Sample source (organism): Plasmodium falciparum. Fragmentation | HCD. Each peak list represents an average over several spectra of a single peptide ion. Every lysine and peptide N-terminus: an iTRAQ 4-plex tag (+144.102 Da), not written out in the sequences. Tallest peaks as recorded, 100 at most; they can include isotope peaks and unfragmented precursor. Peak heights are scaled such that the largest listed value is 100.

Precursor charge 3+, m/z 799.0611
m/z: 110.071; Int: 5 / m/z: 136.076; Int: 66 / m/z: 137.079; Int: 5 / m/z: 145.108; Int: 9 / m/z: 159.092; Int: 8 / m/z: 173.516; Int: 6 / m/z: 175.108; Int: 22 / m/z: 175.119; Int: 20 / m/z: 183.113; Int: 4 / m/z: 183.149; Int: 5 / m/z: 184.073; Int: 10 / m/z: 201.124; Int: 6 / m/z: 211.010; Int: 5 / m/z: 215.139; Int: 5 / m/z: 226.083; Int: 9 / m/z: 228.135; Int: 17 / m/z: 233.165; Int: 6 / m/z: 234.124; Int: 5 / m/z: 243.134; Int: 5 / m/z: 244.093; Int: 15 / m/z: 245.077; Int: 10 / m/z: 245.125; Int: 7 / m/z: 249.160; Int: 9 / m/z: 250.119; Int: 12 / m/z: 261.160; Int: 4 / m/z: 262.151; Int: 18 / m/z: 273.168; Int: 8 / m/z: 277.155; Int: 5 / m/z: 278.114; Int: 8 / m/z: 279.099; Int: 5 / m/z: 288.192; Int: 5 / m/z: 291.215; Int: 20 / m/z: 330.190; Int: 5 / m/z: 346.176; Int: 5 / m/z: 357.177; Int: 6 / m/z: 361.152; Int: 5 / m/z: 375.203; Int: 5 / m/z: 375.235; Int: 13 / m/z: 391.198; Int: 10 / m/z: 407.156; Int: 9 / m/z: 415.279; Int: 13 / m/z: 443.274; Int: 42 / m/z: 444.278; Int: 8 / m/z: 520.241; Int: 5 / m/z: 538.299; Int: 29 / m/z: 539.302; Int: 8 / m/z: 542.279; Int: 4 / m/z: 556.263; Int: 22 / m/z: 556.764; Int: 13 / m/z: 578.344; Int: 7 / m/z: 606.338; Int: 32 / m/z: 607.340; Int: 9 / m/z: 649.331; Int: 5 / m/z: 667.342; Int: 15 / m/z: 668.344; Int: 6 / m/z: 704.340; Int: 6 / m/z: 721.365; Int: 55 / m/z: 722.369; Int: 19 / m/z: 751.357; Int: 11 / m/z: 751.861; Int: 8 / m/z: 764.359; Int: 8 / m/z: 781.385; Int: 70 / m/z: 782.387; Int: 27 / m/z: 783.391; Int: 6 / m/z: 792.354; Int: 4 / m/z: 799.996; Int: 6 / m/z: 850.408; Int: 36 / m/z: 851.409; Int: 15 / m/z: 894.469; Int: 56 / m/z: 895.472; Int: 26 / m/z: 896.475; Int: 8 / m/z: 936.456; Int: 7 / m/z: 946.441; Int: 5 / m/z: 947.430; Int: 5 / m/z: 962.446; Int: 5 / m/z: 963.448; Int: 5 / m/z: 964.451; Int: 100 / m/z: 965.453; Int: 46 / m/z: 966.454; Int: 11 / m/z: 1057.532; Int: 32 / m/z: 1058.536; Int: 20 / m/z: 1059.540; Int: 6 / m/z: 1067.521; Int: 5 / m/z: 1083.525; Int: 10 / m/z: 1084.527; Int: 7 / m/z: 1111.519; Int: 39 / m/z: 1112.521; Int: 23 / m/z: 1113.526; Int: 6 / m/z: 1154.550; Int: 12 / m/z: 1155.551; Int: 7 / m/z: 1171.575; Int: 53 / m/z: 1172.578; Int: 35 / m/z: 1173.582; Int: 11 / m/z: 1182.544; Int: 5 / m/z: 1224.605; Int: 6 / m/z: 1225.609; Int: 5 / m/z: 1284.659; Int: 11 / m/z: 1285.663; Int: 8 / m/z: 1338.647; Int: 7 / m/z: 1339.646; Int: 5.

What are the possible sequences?
QGLYDENFLNYLNEYLSR, very strong

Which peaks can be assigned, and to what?
136.076: Y immonium
137.079: Y immonium isotope
145.108: tag ion
175.119: y1
183.113: internal LS-H2O
201.124: internal LS
226.083: internal EN-H2O
228.135: internal LN
233.165: internal FL-CO
244.093: internal EN
245.077: internal DE
245.125: y2-NH3
249.160: internal LY-CO
250.119: internal NY-CO
261.160: internal FL
262.151: y2
273.168: b1
277.155: internal LY
278.114: internal NY
279.099: internal YD
330.190: b2
357.177: internal LNE
375.203: internal NFL
375.235: y3
391.198: y6^2+
407.156: internal NEY
415.279: a3
443.274: b3
444.278: b3 isotope
520.241: internal YLNE
538.299: y4
539.302: y4 isotope
578.344: a4
606.338: b4
607.340: b4 isotope
649.331: y5-H2O
667.342: y5
668.344: y5 isotope
704.340: b5-NH3
721.365: b5
722.369: b5 isotope
764.359: y6-NH3
781.385: y6
782.387: y6 isotope
783.391: y6 2nd isotope
850.408: b6
851.409: b6 isotope
894.469: y7
895.472: y7 isotope
896.475: y7 2nd isotope
936.456: a7
946.441: b7-H2O
947.430: b7-NH3
964.451: b7
965.453: b7 isotope
966.454: b7 2nd isotope
1057.532: y8
1058.536: y8 isotope
1059.540: y8 2nd isotope
1083.525: a8
1084.527: a8 isotope
1111.519: b8
1112.521: b8 isotope
1113.526: b8 2nd isotope
1154.550: y9-NH3
1155.551: y9-NH3 isotope
1171.575: y9
1172.578: y9 isotope
1173.582: y9 2nd isotope
1224.605: b9
1225.609: b9 isotope
1284.659: y10
1285.663: y10 isotope
1338.647: b10
1339.646: b10 isotope

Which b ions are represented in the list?
b1, b2, b3, b4, b5, b6, b7, b8, b9 and b10.

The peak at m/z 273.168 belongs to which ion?
m/z 273.168 is identified as b1, representing the first residue (Q), charge 1+.

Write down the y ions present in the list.
y1, y2, y3, y4, y5, y6, y7, y8, y9 and y10.